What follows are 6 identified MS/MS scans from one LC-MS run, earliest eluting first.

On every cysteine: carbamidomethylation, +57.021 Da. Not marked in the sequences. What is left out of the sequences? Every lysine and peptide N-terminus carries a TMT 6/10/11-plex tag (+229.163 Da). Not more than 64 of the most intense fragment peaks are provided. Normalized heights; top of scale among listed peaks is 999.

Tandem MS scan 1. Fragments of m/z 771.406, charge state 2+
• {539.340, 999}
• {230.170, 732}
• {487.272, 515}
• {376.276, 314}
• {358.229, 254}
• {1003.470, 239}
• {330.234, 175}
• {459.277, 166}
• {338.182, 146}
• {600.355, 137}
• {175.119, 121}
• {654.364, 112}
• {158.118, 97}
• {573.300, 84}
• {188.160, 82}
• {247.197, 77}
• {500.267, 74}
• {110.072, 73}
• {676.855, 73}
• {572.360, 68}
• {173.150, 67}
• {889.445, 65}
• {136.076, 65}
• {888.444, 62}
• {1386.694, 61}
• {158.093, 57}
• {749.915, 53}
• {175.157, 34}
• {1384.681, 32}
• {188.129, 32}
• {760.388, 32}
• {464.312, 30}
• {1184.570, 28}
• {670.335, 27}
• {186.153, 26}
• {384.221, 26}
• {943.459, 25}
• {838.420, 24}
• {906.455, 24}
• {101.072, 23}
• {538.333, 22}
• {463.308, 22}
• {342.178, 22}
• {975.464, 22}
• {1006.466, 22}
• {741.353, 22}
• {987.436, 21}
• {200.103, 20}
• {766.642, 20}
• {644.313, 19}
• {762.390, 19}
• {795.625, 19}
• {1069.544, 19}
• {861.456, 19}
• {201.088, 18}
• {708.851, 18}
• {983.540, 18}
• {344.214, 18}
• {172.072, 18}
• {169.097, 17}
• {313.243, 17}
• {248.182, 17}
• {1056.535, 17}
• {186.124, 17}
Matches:
- QEICQN(deam)YK, probability 99%
Elemental formula: C61[13C]8H110N14[15N]2O21S
Explained intensity: 69%
Matched peaks:
• {539.340, 999} "y2"
• {230.170, 732} "whole tag"
• {487.272, 515} "b2"
• {376.276, 314} "y1"
• {358.229, 254} "b1"
• {1003.470, 239} "b6"
• {330.234, 175} "a1"
• {459.277, 166} "a2"
• {338.182, 146} "?"
• {600.355, 137} "b3"
• {175.119, 121} "?"
• {654.364, 112} "y3"
• {158.118, 97} "?"
• {573.300, 84} "?"
• {188.160, 82} "?"
• {247.197, 77} "?"
• {500.267, 74} "?"
• {110.072, 73} "?"
• {676.855, 73} "?"
• {572.360, 68} "a3"
• {173.150, 67} "?"
• {889.445, 65} "b5+i"
• {136.076, 65} "immonium Y"
• {888.444, 62} "b5"
• {1386.694, 61} "?"
• {158.093, 57} "?"
• {749.915, 53} "?"
• {175.157, 34} "?"
• {1384.681, 32} "?"
• {188.129, 32} "?"
• {760.388, 32} "b4"
• {464.312, 30} "?"
• {1184.570, 28} "y7"
• {670.335, 27} "?"
• {186.153, 26} "?"
• {384.221, 26} "?"
• {943.459, 25} "?"
• {838.420, 24} "?"
• {906.455, 24} "?"
• {101.072, 23} "immonium Q"
• {538.333, 22} "?"
• {463.308, 22} "?"
• {342.178, 22} "?"
• {975.464, 22} "?"
• {1006.466, 22} "?"
• {741.353, 22} "?"
• {987.436, 21} "?"
• {200.103, 20} "?"
• {766.642, 20} "?"
• {644.313, 19} "?"
• {762.390, 19} "?"
• {795.625, 19} "?"
• {1069.544, 19} "?"
• {861.456, 19} "?"
• {201.088, 18} "?"
• {708.851, 18} "?"
• {983.540, 18} "?"
• {344.214, 18} "?"
• {172.072, 18} "?"
• {169.097, 17} "?"
• {313.243, 17} "?"
• {248.182, 17} "?"
• {1056.535, 17} "?"
• {186.124, 17} "?"

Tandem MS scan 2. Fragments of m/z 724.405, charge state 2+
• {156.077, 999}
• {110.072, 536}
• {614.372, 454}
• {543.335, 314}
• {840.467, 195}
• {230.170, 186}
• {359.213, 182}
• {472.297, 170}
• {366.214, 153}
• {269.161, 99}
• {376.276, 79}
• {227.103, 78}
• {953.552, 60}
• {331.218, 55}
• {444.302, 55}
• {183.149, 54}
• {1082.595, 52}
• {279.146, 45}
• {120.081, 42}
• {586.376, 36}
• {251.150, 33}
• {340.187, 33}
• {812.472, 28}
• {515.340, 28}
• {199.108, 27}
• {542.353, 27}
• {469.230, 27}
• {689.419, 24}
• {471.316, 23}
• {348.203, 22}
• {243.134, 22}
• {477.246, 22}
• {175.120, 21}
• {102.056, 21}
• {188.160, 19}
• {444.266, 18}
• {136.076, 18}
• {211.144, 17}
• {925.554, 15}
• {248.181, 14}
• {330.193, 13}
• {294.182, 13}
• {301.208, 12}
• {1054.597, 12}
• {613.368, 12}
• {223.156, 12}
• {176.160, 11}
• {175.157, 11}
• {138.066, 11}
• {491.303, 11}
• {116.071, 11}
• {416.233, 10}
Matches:
- EIAAPELEPLH, probability 99%
Elemental formula: C63[13C]4H107N14[15N]O20
Explained intensity: 90%
Source protein: Titin (Ttn, A2ASS6)
Matched peaks:
• {156.077, 999} "y1"
• {110.072, 536} "immonium H"
• {614.372, 454} "b4"
• {543.335, 314} "b3"
• {840.467, 195} "b6"
• {230.170, 186} "whole tag"
• {359.213, 182} "b1"
• {472.297, 170} "b2"
• {366.214, 153} "y3"
• {269.161, 99} "y2"
• {376.276, 79} "?"
• {227.103, 78} "internal PE"
• {953.552, 60} "b7"
• {331.218, 55} "a1"
• {444.302, 55} "a2"
• {183.149, 54} "internal PL-CO"
• {1082.595, 52} "b8"
• {279.146, 45} "?"
• {120.081, 42} "?"
• {586.376, 36} "a4"
• {251.150, 33} "y2-H2O"
• {340.187, 33} "internal PEL"
• {812.472, 28} "a6"
• {515.340, 28} "a3"
• {199.108, 27} "internal PE-CO"
• {542.353, 27} "?"
• {469.230, 27} "internal PELE"
• {689.419, 24} "?"
• {471.316, 23} "?"
• {348.203, 22} "y3-H2O"
• {243.134, 22} "internal EL"
• {477.246, 22} "y4-H2O"
• {175.120, 21} "?"
• {102.056, 21} "immonium E"
• {188.160, 19} "?"
• {444.266, 18} "?"
• {136.076, 18} "?"
• {211.144, 17} "internal PL"
• {925.554, 15} "a7"
• {248.181, 14} "?"
• {330.193, 13} "?"
• {294.182, 13} "?"
• {301.208, 12} "?"
• {1054.597, 12} "a8"
• {613.368, 12} "?"
• {223.156, 12} "?"
• {176.160, 11} "?"
• {175.157, 11} "?"
• {138.066, 11} "y1-H2O"
• {491.303, 11} "?"
• {116.071, 11} "?"
• {416.233, 10} "?"

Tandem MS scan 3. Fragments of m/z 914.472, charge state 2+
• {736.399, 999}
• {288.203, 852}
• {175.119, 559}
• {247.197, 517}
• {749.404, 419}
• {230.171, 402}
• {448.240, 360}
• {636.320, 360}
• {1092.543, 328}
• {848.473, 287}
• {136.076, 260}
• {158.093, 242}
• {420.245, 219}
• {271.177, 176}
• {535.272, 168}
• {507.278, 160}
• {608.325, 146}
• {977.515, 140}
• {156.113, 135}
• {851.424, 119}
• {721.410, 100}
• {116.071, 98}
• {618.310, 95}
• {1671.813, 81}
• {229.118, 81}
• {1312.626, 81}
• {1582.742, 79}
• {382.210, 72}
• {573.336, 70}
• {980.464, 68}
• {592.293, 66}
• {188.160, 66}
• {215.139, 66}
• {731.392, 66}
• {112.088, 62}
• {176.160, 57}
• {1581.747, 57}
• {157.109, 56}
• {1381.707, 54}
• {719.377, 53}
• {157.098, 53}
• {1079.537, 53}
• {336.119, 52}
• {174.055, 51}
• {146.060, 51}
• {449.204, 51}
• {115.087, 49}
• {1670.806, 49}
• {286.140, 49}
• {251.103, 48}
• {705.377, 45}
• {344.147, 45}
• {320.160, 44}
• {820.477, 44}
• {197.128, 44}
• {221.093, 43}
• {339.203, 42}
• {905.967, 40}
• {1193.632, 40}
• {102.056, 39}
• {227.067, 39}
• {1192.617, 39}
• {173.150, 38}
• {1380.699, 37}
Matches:
- W(diox)STLVEDYGVELR, probability 90%
Elemental formula: C79[13C]4H127N18[15N]O27
Explained intensity: 82%
Source protein: 26S proteasome non-ATPase regulatory subunit 12 (Psmd12, Q9D8W5)
Matched peaks:
• {736.399, 999} "y6"
• {288.203, 852} "y2"
• {175.119, 559} "y1"
• {247.197, 517} "?"
• {749.404, 419} "b4"
• {230.171, 402} "whole tag"
• {448.240, 360} "b1"
• {636.320, 360} "b3"
• {1092.543, 328} "b7"
• {848.473, 287} "b5"
• {136.076, 260} "immonium Y"
• {158.093, 242} "y1-NH3"
• {420.245, 219} "a1"
• {271.177, 176} "y2-NH3"
• {535.272, 168} "b2"
• {507.278, 160} "a2"
• {608.325, 146} "a3"
• {977.515, 140} "b6"
• {156.113, 135} "?"
• {851.424, 119} "y7"
• {721.410, 100} "a4"
• {116.071, 98} "?"
• {618.310, 95} "b3-H2O"
• {1671.813, 81} "?"
• {229.118, 81} "internal VE"
• {1312.626, 81} "b9"
• {1582.742, 79} "?"
• {382.210, 72} "?"
• {573.336, 70} "y5"
• {980.464, 68} "y8"
• {592.293, 66} "?"
• {188.160, 66} "?"
• {215.139, 66} "internal TL"
• {731.392, 66} "b4-H2O"
• {112.088, 62} "immonium R-NH3"
• {176.160, 57} "?"
• {1581.747, 57} "?"
• {157.109, 56} "y1-H2O"
• {1381.707, 54} "y12+i"
• {719.377, 53} "y6-NH3"
• {157.098, 53} "internal GV"
• {1079.537, 53} "y9"
• {336.119, 52} "internal DYG"
• {174.055, 51} "?"
• {146.060, 51} "?"
• {449.204, 51} "internal YGVE"
• {115.087, 49} "?"
• {1670.806, 49} "?"
• {286.140, 49} "internal GVE"
• {251.103, 48} "?"
• {705.377, 45} "?"
• {344.147, 45} "internal VED"
• {320.160, 44} "internal YGV"
• {820.477, 44} "a5"
• {197.128, 44} "internal TL-H2O"
• {221.093, 43} "internal YG"
• {339.203, 42} "?"
• {905.967, 40} "?"
• {1193.632, 40} "?"
• {102.056, 39} "immonium E"
• {227.067, 39} "?"
• {1192.617, 39} "y10"
• {173.150, 38} "?"
• {1380.699, 37} "y12"

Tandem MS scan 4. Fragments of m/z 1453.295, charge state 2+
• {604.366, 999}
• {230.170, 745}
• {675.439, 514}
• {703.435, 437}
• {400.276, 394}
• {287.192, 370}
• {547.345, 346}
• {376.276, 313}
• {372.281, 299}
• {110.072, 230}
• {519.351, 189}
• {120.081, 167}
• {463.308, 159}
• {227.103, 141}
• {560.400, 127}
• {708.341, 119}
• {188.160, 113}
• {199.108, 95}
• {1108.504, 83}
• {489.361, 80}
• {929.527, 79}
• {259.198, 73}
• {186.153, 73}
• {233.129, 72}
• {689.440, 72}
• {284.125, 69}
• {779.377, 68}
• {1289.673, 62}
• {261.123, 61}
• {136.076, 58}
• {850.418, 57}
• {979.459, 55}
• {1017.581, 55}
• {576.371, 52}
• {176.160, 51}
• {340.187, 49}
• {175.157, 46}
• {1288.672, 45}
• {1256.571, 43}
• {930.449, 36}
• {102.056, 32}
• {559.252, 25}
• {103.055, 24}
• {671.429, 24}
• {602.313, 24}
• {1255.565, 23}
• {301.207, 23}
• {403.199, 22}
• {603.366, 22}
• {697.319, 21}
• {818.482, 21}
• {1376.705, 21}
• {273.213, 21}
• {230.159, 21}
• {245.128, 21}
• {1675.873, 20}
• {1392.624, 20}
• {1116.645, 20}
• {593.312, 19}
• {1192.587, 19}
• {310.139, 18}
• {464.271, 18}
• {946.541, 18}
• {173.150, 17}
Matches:
- GLFGVPELSTPEGFQVAQEEALK selected as M+1, probability 95%
Elemental formula: C127[13C]8H212N28[15N]2O40
Explained intensity: 76%
Source protein: Mitochondrial intermediate peptidase (Mipep, A6H611)
Matched peaks:
• {604.366, 999} "b4"
• {230.170, 745} "whole tag"
• {675.439, 514} "a5"
• {703.435, 437} "b5"
• {400.276, 394} "b2"
• {287.192, 370} "b1"
• {547.345, 346} "b3"
• {376.276, 313} "y1"
• {372.281, 299} "a2"
• {110.072, 230} "?"
• {519.351, 189} "a3"
• {120.081, 167} "immonium F"
• {463.308, 159} "?"
• {227.103, 141} "internal PE"
• {560.400, 127} "y3"
• {708.341, 119} "?"
• {188.160, 113} "?"
• {199.108, 95} "internal TP"
• {1108.504, 83} "?"
• {489.361, 80} "y2"
• {929.527, 79} "b7"
• {259.198, 73} "a1"
• {186.153, 73} "?"
• {233.129, 72} "?"
• {689.440, 72} "y4"
• {284.125, 69} "internal PEG"
• {779.377, 68} "?"
• {1289.673, 62} "?"
• {261.123, 61} "?"
• {136.076, 58} "?"
• {850.418, 57} "?"
• {979.459, 55} "?"
• {1017.581, 55} "y7"
• {576.371, 52} "a4"
• {176.160, 51} "?"
• {340.187, 49} "internal PEL"
• {175.157, 46} "?"
• {1288.672, 45} "?"
• {1256.571, 43} "?"
• {930.449, 36} "?"
• {102.056, 32} "immonium E"
• {559.252, 25} "internal PEGFQ"
• {103.055, 24} "?"
• {671.429, 24} "y4-H2O"
• {602.313, 24} "?"
• {1255.565, 23} "?"
• {301.207, 23} "?"
• {403.199, 22} "?"
• {603.366, 22} "?"
• {697.319, 21} "?"
• {818.482, 21} "y5"
• {1376.705, 21} "?"
• {273.213, 21} "?"
• {230.159, 21} "?"
• {245.128, 21} "?"
• {1675.873, 20} "?"
• {1392.624, 20} "?"
• {1116.645, 20} "y8"
• {593.312, 19} "?"
• {1192.587, 19} "?"
• {310.139, 18} "?"
• {464.271, 18} "?"
• {946.541, 18} "y6"
• {173.150, 17} "?"

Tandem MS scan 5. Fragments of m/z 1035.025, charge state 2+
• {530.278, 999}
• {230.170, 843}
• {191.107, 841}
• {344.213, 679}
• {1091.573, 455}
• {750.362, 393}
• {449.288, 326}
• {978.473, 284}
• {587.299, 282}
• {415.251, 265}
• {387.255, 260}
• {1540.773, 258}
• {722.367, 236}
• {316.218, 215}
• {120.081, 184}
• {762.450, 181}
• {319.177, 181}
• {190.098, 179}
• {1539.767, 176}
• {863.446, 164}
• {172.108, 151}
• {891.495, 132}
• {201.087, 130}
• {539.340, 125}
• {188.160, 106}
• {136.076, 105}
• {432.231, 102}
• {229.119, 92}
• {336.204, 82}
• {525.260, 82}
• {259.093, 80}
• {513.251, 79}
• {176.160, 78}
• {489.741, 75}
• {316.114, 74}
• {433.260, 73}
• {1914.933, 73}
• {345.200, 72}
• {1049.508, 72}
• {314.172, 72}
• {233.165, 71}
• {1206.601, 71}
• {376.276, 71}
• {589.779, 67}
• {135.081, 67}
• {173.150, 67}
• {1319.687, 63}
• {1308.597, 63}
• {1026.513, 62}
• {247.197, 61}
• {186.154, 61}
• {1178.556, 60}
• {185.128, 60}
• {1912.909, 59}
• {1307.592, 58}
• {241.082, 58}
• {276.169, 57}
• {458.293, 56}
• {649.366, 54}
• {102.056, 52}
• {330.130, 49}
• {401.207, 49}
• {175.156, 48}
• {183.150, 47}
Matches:
- NADGYIDAEELAEIFR(me), probability 90%
Elemental formula: C89[13C]4H142N21[15N]O31
Explained intensity: 76%
Source protein: Troponin C, skeletal muscle (Tnnc2, P20801)
Matched peaks:
• {530.278, 999} "b3"
• {230.170, 843} "whole tag"
• {191.107, 841} "?"
• {344.213, 679} "b1"
• {1091.573, 455} "y9"
• {750.362, 393} "b5"
• {449.288, 326} "y3"
• {978.473, 284} "b7"
• {587.299, 282} "b4"
• {415.251, 265} "b2"
• {387.255, 260} "a2"
• {1540.773, 258} "y13+i"
• {722.367, 236} "a5"
• {316.218, 215} "a1"
• {120.081, 184} "immonium F"
• {762.450, 181} "y6"
• {319.177, 181} "y2-NH3"
• {190.098, 179} "?"
• {1539.767, 176} "y13"
• {863.446, 164} "b6"
• {172.108, 151} "y1-NH3"
• {891.495, 132} "y7"
• {201.087, 130} "internal AE"
• {539.340, 125} "?"
• {188.160, 106} "?"
• {136.076, 105} "immonium Y"
• {432.231, 102} "?"
• {229.119, 92} "internal ID"
• {336.204, 82} "y2"
• {525.260, 82} "?"
• {259.093, 80} "internal EE"
• {513.251, 79} "b3-NH3"
• {176.160, 78} "?"
• {489.741, 75} "?"
• {316.114, 74} "internal DAE"
• {433.260, 73} "?"
• {1914.933, 73} "?"
• {345.200, 72} "?"
• {1049.508, 72} "b8"
• {314.172, 72} "internal ELA"
• {233.165, 71} "?"
• {1206.601, 71} "y10"
• {376.276, 71} "?"
• {589.779, 67} "?"
• {135.081, 67} "?"
• {173.150, 67} "?"
• {1319.687, 63} "y11"
• {1308.597, 63} "b10+i"
• {1026.513, 62} "p-NH3²⁺"
• {247.197, 61} "?"
• {186.154, 61} "?"
• {1178.556, 60} "b9"
• {185.128, 60} "internal LA"
• {1912.909, 59} "?"
• {1307.592, 58} "b10"
• {241.082, 58} "internal EE-H2O"
• {276.169, 57} "?"
• {458.293, 56} "?"
• {649.366, 54} "y5"
• {102.056, 52} "immonium E"
• {330.130, 49} "internal AEE"
• {401.207, 49} "?"
• {175.156, 48} "?"
• {183.150, 47} "?"

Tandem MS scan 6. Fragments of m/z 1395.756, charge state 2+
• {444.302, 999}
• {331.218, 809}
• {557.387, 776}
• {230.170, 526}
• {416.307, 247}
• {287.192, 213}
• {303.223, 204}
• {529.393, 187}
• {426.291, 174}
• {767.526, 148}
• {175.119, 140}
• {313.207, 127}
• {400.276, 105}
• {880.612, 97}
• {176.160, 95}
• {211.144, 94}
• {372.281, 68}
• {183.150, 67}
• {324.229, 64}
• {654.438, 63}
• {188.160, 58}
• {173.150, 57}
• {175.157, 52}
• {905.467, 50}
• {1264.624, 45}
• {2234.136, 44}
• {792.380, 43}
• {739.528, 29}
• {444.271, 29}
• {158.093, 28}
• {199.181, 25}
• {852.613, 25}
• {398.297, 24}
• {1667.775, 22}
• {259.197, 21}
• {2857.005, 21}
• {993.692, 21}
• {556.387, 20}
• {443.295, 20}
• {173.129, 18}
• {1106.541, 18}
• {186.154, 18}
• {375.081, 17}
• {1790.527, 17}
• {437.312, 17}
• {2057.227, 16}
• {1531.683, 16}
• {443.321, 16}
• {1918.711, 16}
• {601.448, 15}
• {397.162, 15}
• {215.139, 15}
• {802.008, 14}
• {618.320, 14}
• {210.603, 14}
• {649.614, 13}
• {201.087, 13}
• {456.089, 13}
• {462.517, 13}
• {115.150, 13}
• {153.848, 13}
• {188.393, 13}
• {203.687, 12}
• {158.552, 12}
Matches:
- TLLPLLLESSTESAAEISSNSLER selected as M+1, probability 99%
Elemental formula: C117[13C]4H206N29[15N]O44
Explained intensity: 78%
Source protein: E3 ubiquitin-protein ligase UBR4 (Ubr4, A2AN08)
Matched peaks:
• {444.302, 999} "b2"
• {331.218, 809} "b1"
• {557.387, 776} "b3"
• {230.170, 526} "whole tag"
• {416.307, 247} "a2"
• {287.192, 213} "?"
• {303.223, 204} "a1"
• {529.393, 187} "a3"
• {426.291, 174} "b2-H2O"
• {767.526, 148} "b5"
• {175.119, 140} "y1"
• {313.207, 127} "?"
• {400.276, 105} "?"
• {880.612, 97} "b6"
• {176.160, 95} "?"
• {211.144, 94} "internal LP"
• {372.281, 68} "?"
• {183.150, 67} "internal LP-CO"
• {324.229, 64} "internal LLP"
• {654.438, 63} "b4"
• {188.160, 58} "?"
• {173.150, 57} "?"
• {175.157, 52} "?"
• {905.467, 50} "y8"
• {1264.624, 45} "?"
• {2234.136, 44} "?"
• {792.380, 43} "y7"
• {739.528, 29} "a5"
• {444.271, 29} "?"
• {158.093, 28} "y1-NH3"
• {199.181, 25} "?"
• {852.613, 25} "a6"
• {398.297, 24} "?"
• {1667.775, 22} "y16"
• {259.197, 21} "?"
• {2857.005, 21} "?"
• {993.692, 21} "b7"
• {556.387, 20} "?"
• {443.295, 20} "?"
• {173.129, 18} "?"
• {1106.541, 18} "?"
• {186.154, 18} "?"
• {375.081, 17} "?"
• {1790.527, 17} "?"
• {437.312, 17} "internal LLPL"
• {2057.227, 16} "?"
• {1531.683, 16} "?"
• {443.321, 16} "?"
• {1918.711, 16} "?"
• {601.448, 15} "?"
• {397.162, 15} "?"
• {215.139, 15} "?"
• {802.008, 14} "?"
• {618.320, 14} "y5"
• {210.603, 14} "?"
• {649.614, 13} "?"
• {201.087, 13} "internal AE"
• {456.089, 13} "?"
• {462.517, 13} "?"
• {115.150, 13} "?"
• {153.848, 13} "?"
• {188.393, 13} "?"
• {203.687, 12} "?"
• {158.552, 12} "?"

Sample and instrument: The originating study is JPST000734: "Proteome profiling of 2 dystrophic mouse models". The sample was sourced from Mus musculus. Sample conditions: strain: C57BL/6 background; material: tibialis anterior muscle; health: mixed: healthy and Duchenne muscular dystrophy models; multiplexed genotypes: wild type, mdx, mdx52 (3 mice each); fraction: IEF fraction 26. Peptides were produced with trypsin as the protease. Run on Q Exactive, fragmented with HCD.